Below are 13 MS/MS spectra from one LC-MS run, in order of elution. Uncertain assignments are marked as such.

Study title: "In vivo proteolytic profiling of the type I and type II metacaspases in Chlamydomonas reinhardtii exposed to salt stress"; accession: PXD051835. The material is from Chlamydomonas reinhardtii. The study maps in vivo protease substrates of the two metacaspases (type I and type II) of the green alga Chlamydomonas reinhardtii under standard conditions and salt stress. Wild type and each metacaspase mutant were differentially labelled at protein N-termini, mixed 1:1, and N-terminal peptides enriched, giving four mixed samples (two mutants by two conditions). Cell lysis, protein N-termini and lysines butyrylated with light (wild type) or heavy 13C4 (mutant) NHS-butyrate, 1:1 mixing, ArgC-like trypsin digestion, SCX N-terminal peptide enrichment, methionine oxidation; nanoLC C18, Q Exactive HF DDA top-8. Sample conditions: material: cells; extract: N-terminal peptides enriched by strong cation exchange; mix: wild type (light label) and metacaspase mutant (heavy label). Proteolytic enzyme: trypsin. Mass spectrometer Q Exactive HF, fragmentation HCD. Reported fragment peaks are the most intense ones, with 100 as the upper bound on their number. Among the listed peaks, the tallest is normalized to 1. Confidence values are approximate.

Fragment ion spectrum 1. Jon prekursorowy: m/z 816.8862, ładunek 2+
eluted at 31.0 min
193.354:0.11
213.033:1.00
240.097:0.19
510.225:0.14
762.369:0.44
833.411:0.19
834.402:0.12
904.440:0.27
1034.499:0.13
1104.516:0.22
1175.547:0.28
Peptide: EQAQAAEAAPSTSTGGR with an M+1 precursor
Estimated confidence: 0.90
Organism: Chlamydomonas reinhardtii; Precursor neutral mass: 1631.758 Da (M+1 peak); Residues whose order the peaks leave open: E1-Q4, A6-E7, P10-R17
Fragment matches: 762.37 (y8), 833.41 (y9), 904.44 (y10), 1104.52 (y12), 1175.55 (y13), 240.10 (b2-H2O), 510.23 (b5-H2O)

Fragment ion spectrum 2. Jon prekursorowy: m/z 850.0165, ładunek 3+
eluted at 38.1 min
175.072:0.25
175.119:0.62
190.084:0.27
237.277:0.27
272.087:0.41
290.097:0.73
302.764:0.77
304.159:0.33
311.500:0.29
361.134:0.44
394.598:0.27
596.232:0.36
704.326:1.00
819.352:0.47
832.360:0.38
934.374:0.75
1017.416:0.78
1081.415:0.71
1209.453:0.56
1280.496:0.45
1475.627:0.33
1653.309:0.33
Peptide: SSDAAESTTSASTAAQM[Oxidation]DDGSQQER with an M+1 precursor
Estimated confidence: 0.90
Organism: Chlamydomonas reinhardtii; Precursor neutral mass: 2547.028 Da (M+1 peak); Residues whose order the peaks leave open: A5-A14, G20-Q23
Fragment matches: 175.12 (y1), 304.16 (y2), 704.33 (y6), 819.35 (y7), 934.37 (y8), 1081.42 (y9), 1209.45 (y10), 1280.50 (y11), 175.07 (b2), 290.10 (b3), 361.13 (b4), 1017.42 (y9-CH4SO), 596.23 (y10-H2O²⁺), 1475.63 (y14-CH4SO), 272.09 (b3-H2O)

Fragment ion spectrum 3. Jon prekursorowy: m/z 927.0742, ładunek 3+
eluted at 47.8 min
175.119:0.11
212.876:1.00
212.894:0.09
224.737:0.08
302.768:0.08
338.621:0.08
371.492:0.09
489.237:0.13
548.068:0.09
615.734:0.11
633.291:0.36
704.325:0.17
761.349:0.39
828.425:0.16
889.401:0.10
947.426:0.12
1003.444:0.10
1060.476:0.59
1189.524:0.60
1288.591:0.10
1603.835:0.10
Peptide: LQAEM[Oxidation]DASGSAGGGAGGGVEGGGGAGAGSGEQR with an M+1 precursor
Estimated confidence: 0.85
Organism: Chlamydomonas reinhardtii; Precursor neutral mass: 2778.201 Da (M+1 peak); Residues whose order the peaks leave open: L1-G18, G24-A25, G28-S29, G30-Q32
Fragment matches: 175.12 (y1), 489.24 (y4), 633.29 (y6), 704.33 (y7), 761.35 (y8), 889.40 (y10), 1003.44 (y12), 1060.48 (y13), 1189.52 (y14), 1288.59 (y15)

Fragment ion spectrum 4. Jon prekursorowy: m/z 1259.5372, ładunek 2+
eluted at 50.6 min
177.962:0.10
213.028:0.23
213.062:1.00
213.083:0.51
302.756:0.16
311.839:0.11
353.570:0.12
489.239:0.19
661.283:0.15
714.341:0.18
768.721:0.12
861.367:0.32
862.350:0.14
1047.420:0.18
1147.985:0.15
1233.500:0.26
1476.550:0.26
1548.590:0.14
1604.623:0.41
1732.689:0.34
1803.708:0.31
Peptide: TPAATSNAAGAGAGADADADAEGDGEAGR with an M+1 precursor
Estimated confidence: 0.90
Organism: Chlamydomonas reinhardtii; Precursor neutral mass: 2517.060 Da (M+1 peak); Residues whose order the peaks leave open: T1-A8, G10-A11, G12-A13, G14-D16, A17-D18, A19-D20, A21-E22, G23-D24, G25-R29
Fragment matches: 489.24 (y5), 661.28 (y7), 861.37 (y9), 1047.42 (y11), 1233.50 (y13), 1476.55 (y16), 1604.62 (y18), 1732.69 (y20), 1803.71 (y21), 714.34 (b8)

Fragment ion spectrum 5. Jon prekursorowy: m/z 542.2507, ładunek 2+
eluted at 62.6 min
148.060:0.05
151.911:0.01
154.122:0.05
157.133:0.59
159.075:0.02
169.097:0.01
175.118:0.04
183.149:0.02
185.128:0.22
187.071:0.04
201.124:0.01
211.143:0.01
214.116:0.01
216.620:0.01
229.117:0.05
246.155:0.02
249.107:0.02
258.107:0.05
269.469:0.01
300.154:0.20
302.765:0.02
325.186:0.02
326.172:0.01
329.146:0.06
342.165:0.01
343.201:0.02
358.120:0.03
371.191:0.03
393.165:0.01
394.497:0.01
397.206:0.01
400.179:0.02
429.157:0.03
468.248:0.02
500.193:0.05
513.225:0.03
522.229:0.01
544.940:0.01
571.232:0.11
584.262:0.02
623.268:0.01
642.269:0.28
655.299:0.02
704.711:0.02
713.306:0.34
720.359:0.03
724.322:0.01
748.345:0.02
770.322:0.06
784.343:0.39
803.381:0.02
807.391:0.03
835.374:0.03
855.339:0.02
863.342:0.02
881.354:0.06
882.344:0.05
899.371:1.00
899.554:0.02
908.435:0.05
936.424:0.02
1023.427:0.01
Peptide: no reliable match
Precursor neutral mass: 1082.487 Da

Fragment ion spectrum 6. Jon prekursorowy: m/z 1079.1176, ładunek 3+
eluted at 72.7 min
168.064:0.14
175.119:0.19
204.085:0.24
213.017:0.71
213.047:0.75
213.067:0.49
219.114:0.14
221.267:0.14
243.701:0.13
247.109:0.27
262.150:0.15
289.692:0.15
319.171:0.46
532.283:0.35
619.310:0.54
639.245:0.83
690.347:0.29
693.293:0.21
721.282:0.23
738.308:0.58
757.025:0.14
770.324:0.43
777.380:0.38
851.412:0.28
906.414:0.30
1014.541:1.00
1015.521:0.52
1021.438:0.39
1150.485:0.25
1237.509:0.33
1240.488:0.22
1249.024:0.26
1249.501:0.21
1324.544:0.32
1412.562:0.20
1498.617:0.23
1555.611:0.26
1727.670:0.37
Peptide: M[Oxidation]VDNYVPADSAEAQGDGSSSSEDESASGGVGSR with an M+1 precursor
Estimated confidence: 0.95
Organism: Chlamydomonas reinhardtii; Precursor neutral mass: 3234.331 Da (M+1 peak); Residues whose order the peaks leave open: M1-V2, D3-Y5, P7-A8, S10-Q14, G15-D16, E22-E24, G28-V30
Fragment matches: 175.12 (y1), 262.15 (y2), 319.17 (y3), 532.28 (y6), 619.31 (y7), 690.35 (y8), 777.38 (y9), 1150.49 (y12), 1237.51 (y13), 1324.54 (y14), 1498.62 (y16), 1555.61 (y17), 1727.67 (y19), 1249.02 (y27²⁺), 247.11 (b2), 639.25 (b5), 738.31 (b6), 906.41 (b8), 1021.44 (b9), 1240.49 (y27-NH3²⁺), 721.28 (b6-NH3), 219.11 (a2)

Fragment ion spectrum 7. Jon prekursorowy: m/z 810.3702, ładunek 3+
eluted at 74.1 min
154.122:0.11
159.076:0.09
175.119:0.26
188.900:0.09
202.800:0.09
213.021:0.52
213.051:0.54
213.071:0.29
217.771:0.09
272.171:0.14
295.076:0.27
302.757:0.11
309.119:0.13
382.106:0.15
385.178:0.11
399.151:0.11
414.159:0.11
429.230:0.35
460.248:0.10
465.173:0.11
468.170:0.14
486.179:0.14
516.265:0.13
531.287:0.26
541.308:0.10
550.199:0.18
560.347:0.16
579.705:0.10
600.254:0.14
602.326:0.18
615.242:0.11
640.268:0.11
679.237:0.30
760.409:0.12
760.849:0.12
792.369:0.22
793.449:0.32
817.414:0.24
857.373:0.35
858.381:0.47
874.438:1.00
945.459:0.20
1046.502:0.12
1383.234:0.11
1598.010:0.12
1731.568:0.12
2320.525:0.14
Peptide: ESQSSVNTDATFDTAGGGTAASTPR with an M+1 precursor
Estimated confidence: 0.85
Organism: Chlamydomonas reinhardtii; Precursor neutral mass: 2428.089 Da (M+1 peak); Residues whose order the peaks leave open: E1-T14, G17-T19, S22-T23
Fragment matches: 175.12 (y1), 272.17 (y2), 460.25 (y4), 531.29 (y5), 602.33 (y6), 817.41 (y9), 874.44 (y10), 945.46 (y11), 414.16 (b4-H2O), 600.25 (b6-H2O)

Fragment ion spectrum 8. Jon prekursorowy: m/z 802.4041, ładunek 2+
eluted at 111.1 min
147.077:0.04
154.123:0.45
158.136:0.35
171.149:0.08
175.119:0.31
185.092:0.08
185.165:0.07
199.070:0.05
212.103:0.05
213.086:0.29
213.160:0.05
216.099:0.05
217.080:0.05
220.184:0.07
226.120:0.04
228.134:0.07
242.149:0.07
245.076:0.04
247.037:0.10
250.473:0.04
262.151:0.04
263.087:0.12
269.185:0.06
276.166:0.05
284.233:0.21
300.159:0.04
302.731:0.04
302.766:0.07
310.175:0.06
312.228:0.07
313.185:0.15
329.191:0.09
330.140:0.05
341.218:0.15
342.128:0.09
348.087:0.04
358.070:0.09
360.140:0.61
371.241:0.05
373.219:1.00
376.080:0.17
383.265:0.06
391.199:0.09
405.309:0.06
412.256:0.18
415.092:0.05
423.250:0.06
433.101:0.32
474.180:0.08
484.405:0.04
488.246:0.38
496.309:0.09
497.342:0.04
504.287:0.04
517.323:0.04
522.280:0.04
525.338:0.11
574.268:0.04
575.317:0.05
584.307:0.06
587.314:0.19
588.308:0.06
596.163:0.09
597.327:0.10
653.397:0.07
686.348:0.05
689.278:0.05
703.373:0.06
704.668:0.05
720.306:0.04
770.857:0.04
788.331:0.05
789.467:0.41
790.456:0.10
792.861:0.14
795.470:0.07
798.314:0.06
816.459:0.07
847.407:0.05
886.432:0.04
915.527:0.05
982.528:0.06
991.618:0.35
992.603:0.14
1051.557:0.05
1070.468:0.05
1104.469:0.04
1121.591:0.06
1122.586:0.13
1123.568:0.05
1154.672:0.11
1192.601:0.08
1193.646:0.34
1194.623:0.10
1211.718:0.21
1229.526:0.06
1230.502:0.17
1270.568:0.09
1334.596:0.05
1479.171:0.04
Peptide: VLQAIQYVQSNPDE
Estimated confidence: 0.99
Precursor neutral mass: 1602.794 Da; Peptide ends: one end was not made by the enzyme; Residues whose order the peaks leave open: V1-L2, Q9-S10, D13-E14
Fragment matches: 263.09 (y2), 360.14 (y3), 474.18 (y4), 689.28 (y6), 213.16 (b2), 341.22 (b3), 412.26 (b4), 525.34 (b5), 653.40 (b6), 816.46 (b7), 915.53 (b8), 245.08 (y2-H2O), 342.13 (y3-H2O), 185.17 (a2), 497.34 (a5)

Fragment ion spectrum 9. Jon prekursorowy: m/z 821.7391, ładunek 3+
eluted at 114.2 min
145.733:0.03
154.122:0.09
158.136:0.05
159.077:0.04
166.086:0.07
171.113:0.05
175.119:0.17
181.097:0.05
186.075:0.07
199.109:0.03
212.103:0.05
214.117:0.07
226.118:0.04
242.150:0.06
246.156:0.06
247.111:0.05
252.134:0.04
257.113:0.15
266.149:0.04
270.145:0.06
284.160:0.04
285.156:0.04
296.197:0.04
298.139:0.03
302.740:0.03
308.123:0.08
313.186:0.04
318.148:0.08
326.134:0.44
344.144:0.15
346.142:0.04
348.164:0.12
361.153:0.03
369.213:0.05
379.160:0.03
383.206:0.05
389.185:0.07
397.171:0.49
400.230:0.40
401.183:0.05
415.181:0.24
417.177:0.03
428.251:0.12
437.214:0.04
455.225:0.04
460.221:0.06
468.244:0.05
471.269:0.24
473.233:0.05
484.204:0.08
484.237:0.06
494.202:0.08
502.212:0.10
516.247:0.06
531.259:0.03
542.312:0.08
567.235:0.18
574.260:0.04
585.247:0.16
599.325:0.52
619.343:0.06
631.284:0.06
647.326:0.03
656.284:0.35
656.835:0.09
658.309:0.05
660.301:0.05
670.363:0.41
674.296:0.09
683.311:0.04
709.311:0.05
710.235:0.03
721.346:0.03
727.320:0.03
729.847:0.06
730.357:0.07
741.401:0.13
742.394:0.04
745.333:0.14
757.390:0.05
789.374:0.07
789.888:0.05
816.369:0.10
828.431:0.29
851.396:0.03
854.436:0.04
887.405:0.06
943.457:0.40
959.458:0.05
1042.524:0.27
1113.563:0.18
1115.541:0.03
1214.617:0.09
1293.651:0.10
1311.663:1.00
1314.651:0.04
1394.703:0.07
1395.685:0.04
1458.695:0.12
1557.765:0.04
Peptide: AQSAAGTAVTSPASGGSGLAESLAWGR with an M+3 precursor
Estimated confidence: 0.25
Precursor neutral mass: 2462.195 Da (M+3 peak)
Fragment matches: 175.12 (y1), 757.39 (b9), 1042.52 (b12), 1113.56 (b13), 1314.65 (b16), 1458.70 (b18)

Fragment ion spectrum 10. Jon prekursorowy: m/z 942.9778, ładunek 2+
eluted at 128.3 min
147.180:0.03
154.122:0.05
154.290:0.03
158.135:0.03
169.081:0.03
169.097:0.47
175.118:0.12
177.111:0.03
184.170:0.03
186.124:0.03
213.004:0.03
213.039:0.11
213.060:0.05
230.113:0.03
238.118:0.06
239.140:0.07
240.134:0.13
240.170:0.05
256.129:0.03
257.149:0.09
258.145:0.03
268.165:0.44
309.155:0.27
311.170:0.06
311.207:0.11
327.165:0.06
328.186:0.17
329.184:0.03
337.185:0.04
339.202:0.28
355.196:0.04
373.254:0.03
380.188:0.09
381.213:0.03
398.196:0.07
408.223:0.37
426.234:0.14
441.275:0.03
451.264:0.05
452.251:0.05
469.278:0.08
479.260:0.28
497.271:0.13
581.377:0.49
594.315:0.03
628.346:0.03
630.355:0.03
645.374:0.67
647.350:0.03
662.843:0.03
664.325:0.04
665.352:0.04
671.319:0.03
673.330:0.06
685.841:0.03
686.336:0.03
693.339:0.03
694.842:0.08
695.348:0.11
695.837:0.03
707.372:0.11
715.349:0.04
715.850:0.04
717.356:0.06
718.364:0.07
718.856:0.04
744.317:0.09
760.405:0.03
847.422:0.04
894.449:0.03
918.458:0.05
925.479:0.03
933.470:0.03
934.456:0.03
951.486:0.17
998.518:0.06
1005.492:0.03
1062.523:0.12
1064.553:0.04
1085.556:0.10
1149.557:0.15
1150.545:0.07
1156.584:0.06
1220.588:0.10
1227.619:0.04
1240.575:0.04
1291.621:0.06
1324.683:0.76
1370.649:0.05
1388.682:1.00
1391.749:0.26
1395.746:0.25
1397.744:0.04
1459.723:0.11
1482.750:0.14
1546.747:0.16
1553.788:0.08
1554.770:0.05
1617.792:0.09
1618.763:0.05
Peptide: PAVASAPAASGSASDPLM[Oxidation]LR
Estimated confidence: 0.99
Organism: Chlamydomonas reinhardtii; Precursor neutral mass: 1883.941 Da; Peptide ends: one end was not made by the enzyme; Residues whose order the peaks leave open: P16-L19
Fragment matches: 175.12 (y1), 645.37 (y5), 760.41 (y6), 847.42 (y7), 918.46 (y8), 1005.49 (y9), 1062.52 (y10), 1149.56 (y11), 1220.59 (y12), 1291.62 (y13), 1388.68 (y14), 694.84 (y14²⁺), 1459.72 (y15), 1546.75 (y16), 1617.79 (y17), 894.45 (y19²⁺), 169.10 (b2), 268.17 (b3), 339.20 (b4), 426.23 (b5), 497.27 (b6), 594.32 (b7), 665.35 (b8), 1240.58 (b15), 581.38 (y5-CH4SO), 628.35 (y5-NH3), 998.52 (y10-CH4SO), 1085.56 (y11-CH4SO), 1324.68 (y14-CH4SO), 662.84 (y14-CH4SO²⁺), 685.84 (y14-H2O²⁺), 686.34 (y14-NH3²⁺), 1482.75 (y16-CH4SO), 1553.79 (y17-CH4SO), 408.22 (b5-H2O), 479.26 (b6-H2O), 647.35 (b8-H2O), 240.17 (a3), 311.21 (a4), 469.28 (a6), 934.46 (p-NH3²⁺), 230.11 (internal ASA), 238.12 (internal SAP-H2O), 240.13 (internal APA), 256.13 (internal SAP), 258.15 (internal VAS), 311.17 (internal APAA), 327.17 (internal ASAP), 329.18 (internal AVAS), 695.35 (y14²⁺ iso1)

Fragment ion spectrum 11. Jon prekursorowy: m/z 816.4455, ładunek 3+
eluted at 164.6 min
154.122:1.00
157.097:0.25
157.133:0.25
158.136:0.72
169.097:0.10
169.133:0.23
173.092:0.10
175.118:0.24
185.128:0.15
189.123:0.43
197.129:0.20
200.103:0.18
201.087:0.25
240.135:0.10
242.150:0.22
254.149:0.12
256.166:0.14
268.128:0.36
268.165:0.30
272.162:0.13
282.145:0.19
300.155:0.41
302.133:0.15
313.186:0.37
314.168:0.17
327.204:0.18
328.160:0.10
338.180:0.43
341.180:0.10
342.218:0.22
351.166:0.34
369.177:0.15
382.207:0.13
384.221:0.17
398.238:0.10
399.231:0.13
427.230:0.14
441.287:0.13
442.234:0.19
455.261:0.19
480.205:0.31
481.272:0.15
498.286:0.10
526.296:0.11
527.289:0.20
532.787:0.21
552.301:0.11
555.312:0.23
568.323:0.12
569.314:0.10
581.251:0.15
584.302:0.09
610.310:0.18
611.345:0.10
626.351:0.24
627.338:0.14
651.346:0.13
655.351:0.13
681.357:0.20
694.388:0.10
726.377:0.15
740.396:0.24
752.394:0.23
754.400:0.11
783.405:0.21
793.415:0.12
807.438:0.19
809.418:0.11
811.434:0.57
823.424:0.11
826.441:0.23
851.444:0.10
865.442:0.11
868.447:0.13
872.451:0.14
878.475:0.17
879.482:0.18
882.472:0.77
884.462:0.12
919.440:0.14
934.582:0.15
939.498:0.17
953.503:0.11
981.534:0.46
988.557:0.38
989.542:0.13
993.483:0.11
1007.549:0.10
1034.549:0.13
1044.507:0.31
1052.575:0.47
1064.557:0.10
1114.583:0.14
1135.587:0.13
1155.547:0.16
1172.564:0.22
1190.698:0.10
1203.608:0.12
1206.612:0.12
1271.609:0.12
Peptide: AELQLAGGAAVAPVAGGVEAAGKGAALGA
Estimated confidence: 0.90
Organism: Chlamydomonas reinhardtii; Precursor neutral mass: 2446.315 Da; Peptide ends: one end was not made by the enzyme; Residues whose order the peaks leave open: A1-E2, P13-A29
Fragment matches: 201.09 (b2), 314.17 (b3), 442.23 (b4), 555.31 (b5), 626.35 (b6), 740.40 (b8), 811.43 (b9), 882.47 (b10), 981.53 (b11), 1052.58 (b12), 242.15 (y3-H2O), 313.19 (y4-H2O), 627.34 (y8-NH3), 527.29 (y13-H2O²⁺), 793.42 (b9-H2O), 865.44 (b10-NH3), 1034.55 (b12-H2O), 173.09 (a2), 200.10 (internal GAA), 256.17 (internal AAL), 268.17 (internal VAP), 282.15 (internal VEA-H2O), 300.16 (internal VEA), 382.21 (internal PVAGG)

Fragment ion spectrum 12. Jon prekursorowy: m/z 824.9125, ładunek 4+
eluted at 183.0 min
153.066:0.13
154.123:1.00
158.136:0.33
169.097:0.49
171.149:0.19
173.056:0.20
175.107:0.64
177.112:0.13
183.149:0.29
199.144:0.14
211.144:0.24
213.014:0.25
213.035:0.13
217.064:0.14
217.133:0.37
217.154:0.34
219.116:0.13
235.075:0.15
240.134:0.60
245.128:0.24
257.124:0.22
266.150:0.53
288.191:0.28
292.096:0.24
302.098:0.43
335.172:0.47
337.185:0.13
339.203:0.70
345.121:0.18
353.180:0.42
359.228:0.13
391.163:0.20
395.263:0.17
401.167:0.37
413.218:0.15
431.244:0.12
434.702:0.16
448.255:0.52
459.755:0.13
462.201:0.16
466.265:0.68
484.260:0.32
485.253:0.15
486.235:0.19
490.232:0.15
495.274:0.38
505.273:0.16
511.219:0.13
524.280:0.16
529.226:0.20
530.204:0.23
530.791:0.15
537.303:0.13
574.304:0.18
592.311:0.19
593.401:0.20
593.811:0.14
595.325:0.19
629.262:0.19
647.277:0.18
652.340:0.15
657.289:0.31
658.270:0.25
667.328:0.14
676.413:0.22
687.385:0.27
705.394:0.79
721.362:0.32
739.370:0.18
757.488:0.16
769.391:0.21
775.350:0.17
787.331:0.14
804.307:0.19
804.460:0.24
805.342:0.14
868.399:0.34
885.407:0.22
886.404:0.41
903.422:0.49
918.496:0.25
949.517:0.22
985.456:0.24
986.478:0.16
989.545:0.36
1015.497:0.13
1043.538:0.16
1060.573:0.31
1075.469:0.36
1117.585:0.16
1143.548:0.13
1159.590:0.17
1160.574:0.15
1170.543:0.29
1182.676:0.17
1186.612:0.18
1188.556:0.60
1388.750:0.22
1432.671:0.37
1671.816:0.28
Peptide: GDEVQQFVGDLPFPAAPPASLPLQGGAAGSM[Oxidation]VVG with an M+1 precursor
Estimated confidence: 0.85
Alternative assignments: GDEVQQFVGDLPFPAAPPASLPLQ[Deamidated]GGAAGSM[Oxidation]VVG [0.05]
Organism: Chlamydomonas reinhardtii; Precursor neutral mass: 3295.621 Da (M+1 peak); Residues whose order the peaks leave open: G1-D2, F7-V8, G9-D10, P12-F13, P14-A16, P17-L21, P22-V32, V33-G34
Fragment matches for the leading candidate: 175.11 (y2), 1159.59 (y13), 173.06 (b2), 302.10 (b3), 401.17 (b4), 529.23 (b5), 657.29 (b6), 903.42 (b8), 1075.47 (b10), 1188.56 (b11), 1432.67 (b13), 1671.82 (b16), 490.23 (y5-H2O), 511.22 (b5-H2O), 787.33 (b7-NH3), 885.41 (b8-H2O), 886.40 (b8-NH3), 1170.54 (b11-H2O), 240.13 (internal PAA), 257.12 (internal GGAA), 266.15 (internal APP), 292.10 (internal GSM[Oxidation]), 337.19 (internal PAAP), 339.20 (internal PLQ), 353.18 (internal PPAS), 391.16 (internal GSM[Oxidation]V), 413.22 (internal PFPA), 466.27 (internal PPASL), 484.26 (internal PFPAA), 524.28 (internal PLQGGA)

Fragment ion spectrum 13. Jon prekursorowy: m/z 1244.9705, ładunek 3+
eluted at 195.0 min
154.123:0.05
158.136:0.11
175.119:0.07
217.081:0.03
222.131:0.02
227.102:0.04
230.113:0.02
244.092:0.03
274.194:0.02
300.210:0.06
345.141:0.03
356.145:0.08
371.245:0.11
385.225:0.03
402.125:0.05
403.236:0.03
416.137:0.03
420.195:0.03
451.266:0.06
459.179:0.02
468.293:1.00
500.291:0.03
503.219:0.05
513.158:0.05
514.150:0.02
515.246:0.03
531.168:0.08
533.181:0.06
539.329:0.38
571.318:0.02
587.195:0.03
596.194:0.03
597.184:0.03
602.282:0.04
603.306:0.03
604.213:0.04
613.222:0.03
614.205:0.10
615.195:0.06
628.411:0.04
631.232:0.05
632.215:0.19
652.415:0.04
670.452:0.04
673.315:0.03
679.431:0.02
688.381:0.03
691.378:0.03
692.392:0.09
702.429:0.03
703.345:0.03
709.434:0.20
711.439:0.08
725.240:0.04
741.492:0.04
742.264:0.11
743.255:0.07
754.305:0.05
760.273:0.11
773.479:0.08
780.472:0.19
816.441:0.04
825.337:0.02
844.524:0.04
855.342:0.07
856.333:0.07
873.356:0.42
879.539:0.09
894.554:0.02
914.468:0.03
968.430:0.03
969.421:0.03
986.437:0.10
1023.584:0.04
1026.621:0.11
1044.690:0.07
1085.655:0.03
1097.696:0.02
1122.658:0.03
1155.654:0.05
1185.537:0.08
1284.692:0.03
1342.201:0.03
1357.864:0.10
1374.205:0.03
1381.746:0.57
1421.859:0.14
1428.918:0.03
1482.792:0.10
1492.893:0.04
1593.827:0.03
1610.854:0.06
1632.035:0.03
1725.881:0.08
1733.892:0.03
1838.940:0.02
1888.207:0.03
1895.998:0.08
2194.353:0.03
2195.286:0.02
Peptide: MSGDNDTQLIQAKM[Oxidation]ATLGLDQTPEEFVAGLAPPVR with an M+3 precursor
Estimated confidence: 0.80
Alternative assignments: M[Oxidation]SGDNDTQLIQAKMATLGLDQTPEEFVAGLAPPVR with an M+3 precursor [0.15]
Organism: Chlamydomonas reinhardtii; Precursor neutral mass: 3731.890 Da (M+3 peak)
Fragment matches for the leading candidate: 175.12 (y1), 468.29 (y4), 539.33 (y5), 652.42 (y6), 709.43 (y7), 780.47 (y8), 879.54 (y9), 1155.65 (y11), 1284.69 (y12), 1381.75 (y13), 691.38 (y13²⁺), 1482.79 (y14), 1610.85 (y15), 1725.88 (y16), 1896.00 (y18), 451.27 (y4-NH3), 1593.83 (y15-NH3), 217.08 (internal DT), 227.10 (internal PE), 230.11 (internal TQ), 244.09 (internal DQ), 345.14 (internal DTQ), 356.15 (internal PEE), 402.13 (internal GDND), 602.28 (internal PEEFV), 673.32 (internal PEEFVA)